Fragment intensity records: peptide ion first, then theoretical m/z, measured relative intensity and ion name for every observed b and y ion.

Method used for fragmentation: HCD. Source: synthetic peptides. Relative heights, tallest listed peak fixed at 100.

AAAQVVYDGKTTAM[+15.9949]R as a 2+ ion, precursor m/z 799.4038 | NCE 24
143.08 8 b2
175.12 11 y1
214.12 11 b3
322.15 5 y2
342.18 59 b4
393.19 9 y3
441.25 100 b5
494.24 14 y4
529.75 2 y9^2+
540.31 66 b6
579.28 15 y10^2+
595.29 30 y5
628.82 24 y11^2+
692.85 44 y12^2+
703.38 17 b7
723.38 8 y6
728.37 73 y13^2+
763.89 12 y14^2+
780.40 70 y7
818.40 30 b8
875.43 3 b9
895.43 41 y8
1058.49 86 y9
1104.57 6 b11
1157.56 78 y10
1205.62 3 b12
1256.63 25 y11
1384.69 3 y12
1423.69 4 b14

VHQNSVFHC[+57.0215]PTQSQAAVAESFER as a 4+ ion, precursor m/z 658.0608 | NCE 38
175.12 47 y1
226.12 20 y3^2+
237.13 11 b2
304.16 6 y2
334.16 5 y5^2+
365.19 5 b3
451.23 15 y3
479.22 3 b12^3+
508.23 8 b13^3+
538.26 57 y4
566.27 5 b5
654.30 7 b11^2+
665.34 5 b6
667.30 69 y5
712.34 2 y13^2+
718.33 28 b12^2+
738.34 100 y6
761.85 13 b13^2+
825.88 18 b14^2+
837.41 42 y7
861.39 12 b15^2+
896.91 5 b16^2+
908.45 20 y8
979.48 14 y9

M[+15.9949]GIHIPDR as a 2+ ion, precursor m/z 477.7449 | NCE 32
175.12 68 y1
205.06 18 b2
318.15 20 b3
319.17 27 y5^2+
387.20 100 y3
404.23 6 y7^2+
455.21 16 b4
500.28 46 y4
568.29 5 b5
637.34 43 y5
750.43 2 y6
807.45 2 y7

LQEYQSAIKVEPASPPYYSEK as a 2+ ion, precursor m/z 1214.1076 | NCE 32
147.11 6 y1
242.15 21 b2
276.16 4 y2
363.19 18 y3
371.19 21 b3
526.25 17 y4
534.26 8 b4
662.31 7 b5
689.31 5 y5
747.88 2 y13^2+
749.35 4 b6
786.37 17 y6
820.38 14 b7
883.42 100 y7
933.47 11 b8
947.48 2 y17^2+
951.49 1 b17^2+
970.45 18 y8
1029.01 5 y18^2+
1041.49 3 y9
1061.56 2 b9
1093.54 5 y19^2+
1138.54 49 y10
1157.57 2 y20^2+
1160.63 22 b10
1267.58 17 y11
1289.67 26 b11
1366.65 15 y12
1386.73 1 b12
1457.76 3 b13
1494.75 21 y13
1544.80 15 b14
1607.83 9 y14
1678.87 5 y15
1765.90 7 y16
1893.96 1 y17

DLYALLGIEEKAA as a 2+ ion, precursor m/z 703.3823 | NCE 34
161.09 11 y2
229.12 59 b2
289.19 36 y3
392.18 98 b3
418.23 22 y4
463.22 100 b4
547.27 22 y5
576.30 38 b5
660.36 9 y6
689.39 6 b6
717.38 60 y7
746.41 11 b7
830.46 40 y8
859.49 2 b8
943.55 24 y9
988.53 1 b9
1014.58 22 y10
1177.65 9 y11

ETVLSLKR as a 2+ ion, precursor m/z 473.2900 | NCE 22
175.12 19 y1
231.10 30 b2
252.17 2 y4^2+
303.21 11 y2
308.71 14 y5^2+
330.17 25 b3
358.24 57 y6^2+
408.77 44 y7^2+
416.30 21 y3
443.25 11 b4
503.33 100 y4
530.28 2 b5
616.41 88 y5
643.37 2 b6
715.48 51 y6
771.46 2 b7
816.53 2 y7

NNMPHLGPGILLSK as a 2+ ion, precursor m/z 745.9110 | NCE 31
147.11 26 y1
229.09 100 b2
234.14 53 y2
347.23 28 y3
360.13 29 b3
460.31 15 y4
516.26 8 b10^2+
517.82 21 y10^2+
566.35 56 y11^2+
572.80 3 b11^2+
594.25 15 b5
631.87 4 y12^2+
707.33 21 b6
727.47 21 y7
764.35 9 b7
784.49 72 y8
897.58 37 y9
918.43 13 b9
1031.51 31 b10
1034.64 17 y10
1131.69 93 y11
1144.59 25 b11
1257.68 13 b12

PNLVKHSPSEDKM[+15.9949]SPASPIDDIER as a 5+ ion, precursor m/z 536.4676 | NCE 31
175.12 8 y1
209.13 1 y3^2+
212.10 8 b2
266.64 1 y4^2+
304.16 14 y2
324.15 2 y5^2+
325.19 5 b3
345.21 1 b6^2+
388.72 5 b7^2+
417.25 20 y3
424.26 2 b4
429.22 14 y7^2+
437.25 1 b8^2+
472.74 1 y8^2+
492.25 1 y13^3+
508.26 1 y9^2+
522.92 7 b14^3+
532.27 27 y4
545.29 2 b10^2+
555.28 3 b15^3+
578.95 17 b16^3+
602.80 3 b11^2+
607.96 48 b17^3+
640.32 4 b18^3+
647.30 100 y5
666.85 1 b12^2+
678.01 1 b19^3+
716.35 1 b20^3+
740.37 2 b13^2+
754.70 1 b21^3+
760.38 9 y6
776.44 3 b7
783.88 3 b14^2+
795.38 1 y14^2+
832.41 1 b15^2+
857.44 4 y7
867.93 2 b16^2+
911.44 3 b17^2+

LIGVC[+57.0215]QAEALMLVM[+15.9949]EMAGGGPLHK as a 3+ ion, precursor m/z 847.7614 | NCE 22
147.11 6 y1
227.18 44 b2
284.20 15 b3
383.27 23 b4
543.30 4 b5
572.27 3 y11^2+
608.35 3 y6
665.37 5 y7
671.35 2 b6
736.41 4 y8
742.39 3 b7
835.92 3 y16^2+
900.45 9 y17^2+
935.96 14 y18^2+
999.99 17 y19^2+
1055.56 20 b10
1080.01 63 y20^2+
1129.54 8 y21^2+
1143.53 4 y11
1158.05 100 y22^2+
1198.09 3 b23^2+

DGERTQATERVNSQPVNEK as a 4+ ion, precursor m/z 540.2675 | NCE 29
147.11 6 y1
173.06 5 b2
276.16 3 y2
280.13 2 b5^2+
293.66 27 y5^2+
302.10 1 b3
344.16 6 b6^2+
379.68 5 b7^2+
390.20 15 y3
430.20 4 b8^2+
453.22 3 b12^3+
482.23 9 b13^3+
489.27 8 y4
533.94 3 y14^3+
559.25 4 b5
572.77 2 b10^2+
585.81 2 y10^2+
586.32 100 y5
619.66 6 y16^3+
622.30 6 b11^2+
628.30 1 b17^3+
650.34 11 y11^2+
662.67 18 y17^3+
671.32 4 b18^3+
679.33 17 b12^2+
681.68 12 y18^3+
687.31 11 b6
700.86 22 y12^2+
722.84 26 b13^2+
736.38 17 y13^2+
758.34 5 b7
786.87 12 b14^2+

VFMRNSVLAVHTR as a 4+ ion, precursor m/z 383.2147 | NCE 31
175.12 16 y1
207.12 30 y3^2+
247.14 5 b2
256.65 16 y4^2+
276.17 21 y2
292.17 13 y5^2+
348.71 11 y6^2+
368.18 4 b6^2+
378.18 4 b3
413.23 74 y3
428.57 11 y11^3+
477.59 5 y12^3+
512.29 54 y4
576.83 1 y10^2+
583.33 100 y5
642.35 7 y11^2+
648.33 1 b5
696.42 55 y6
735.36 42 b6
1018.55 3 b9

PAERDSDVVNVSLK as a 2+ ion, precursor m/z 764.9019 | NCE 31
147.11 57 y1
169.10 6 b2
260.20 48 y2
298.14 2 b3
347.23 78 y3
386.17 11 b7^2+
435.70 20 b8^2+
446.30 20 y4
454.24 6 b4
485.24 22 b9^2+
542.26 100 b10^2+
560.34 25 y5
569.27 12 b5
591.79 26 b11^2+
616.34 11 y11^2+
635.31 16 b12^2+
656.30 2 b6
659.41 8 y6
680.86 2 y12^2+
691.85 2 b13^2+
716.38 3 y13^2+
758.48 20 y7
771.33 62 b7
870.40 40 b8
873.50 1 y8
960.54 5 y9
969.46 53 b9
1075.56 3 y10
1083.51 45 b10
1182.57 28 b11
1269.61 22 b12
1382.69 16 b13